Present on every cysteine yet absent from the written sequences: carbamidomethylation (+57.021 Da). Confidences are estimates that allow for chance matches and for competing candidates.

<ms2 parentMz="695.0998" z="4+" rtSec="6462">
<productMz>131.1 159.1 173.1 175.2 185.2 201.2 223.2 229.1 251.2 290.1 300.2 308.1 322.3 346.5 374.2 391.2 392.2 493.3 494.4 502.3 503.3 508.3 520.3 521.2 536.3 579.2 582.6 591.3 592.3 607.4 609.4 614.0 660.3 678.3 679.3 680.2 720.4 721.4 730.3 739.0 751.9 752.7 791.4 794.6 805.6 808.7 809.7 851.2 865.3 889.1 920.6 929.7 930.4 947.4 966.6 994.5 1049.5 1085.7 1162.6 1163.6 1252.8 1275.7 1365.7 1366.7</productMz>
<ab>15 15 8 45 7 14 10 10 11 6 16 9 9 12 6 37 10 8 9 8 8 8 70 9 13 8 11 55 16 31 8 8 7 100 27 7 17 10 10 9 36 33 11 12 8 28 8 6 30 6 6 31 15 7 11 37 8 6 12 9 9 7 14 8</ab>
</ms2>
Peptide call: LDAVHALMDNTAIHILEELSAETDR
Reliability: very high
Modifications: none | Monoisotopic mass: 2776.3702 Da | Precursor mass error: -0.0 ppm | Backbone bonds with an ion: 20 of 24 | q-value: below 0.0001 | Source protein: Malto-oligosyltrehalose trehalohydrolase (treZ, I7G8P5) | Protein positions: 243-267 | Order not fixed by the main ion series: V4-H5, M8-D9, N10-A12
Fragment assignments:
m/z 175.2: y1
m/z 201.2: a2
m/z 229.1: b2
m/z 290.1: y2
m/z 300.2: b3
m/z 374.2: y3-NH3
m/z 391.2: y3
m/z 392.2: y3 M+1
m/z 502.3: y4-H2O
m/z 508.3: a5
m/z 520.3: y4
m/z 521.2: y4 M+1
m/z 536.3: b5
m/z 591.3: y5
m/z 592.3: y5 M+1
m/z 607.4: b6
m/z 660.3: y6-H2O
m/z 678.3: y6
m/z 679.3: y6 M+1
m/z 720.4: b7
m/z 721.4: b7 M+1
m/z 751.9: b14++
m/z 791.4: y7
m/z 808.7: b15++
m/z 865.3: b16++
m/z 889.1: y24+++
m/z 929.7: b17++
m/z 966.6: b9
m/z 994.5: b18++
m/z 1049.5: y9
m/z 1162.6: y10
m/z 1252.8: b12
m/z 1275.7: y11
m/z 1365.7: b13
m/z 1366.7: b13 M+1

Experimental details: Derived from Mycolicibacterium smegmatis. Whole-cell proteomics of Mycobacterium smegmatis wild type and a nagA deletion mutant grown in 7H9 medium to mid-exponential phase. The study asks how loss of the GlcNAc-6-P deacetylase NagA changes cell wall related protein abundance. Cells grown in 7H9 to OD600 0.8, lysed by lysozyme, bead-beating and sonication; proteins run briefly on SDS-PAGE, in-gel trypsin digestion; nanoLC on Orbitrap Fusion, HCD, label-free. Sample details: material: whole cells; medium: Middlebrook 7H9; time: mid-exponential phase (OD600 0.8); genotype: wild type. The peptides come from proteins digested with trypsin. The spectra were recorded on Orbitrap Fusion. The fragment scans are low resolution (about ±0.5 m/z).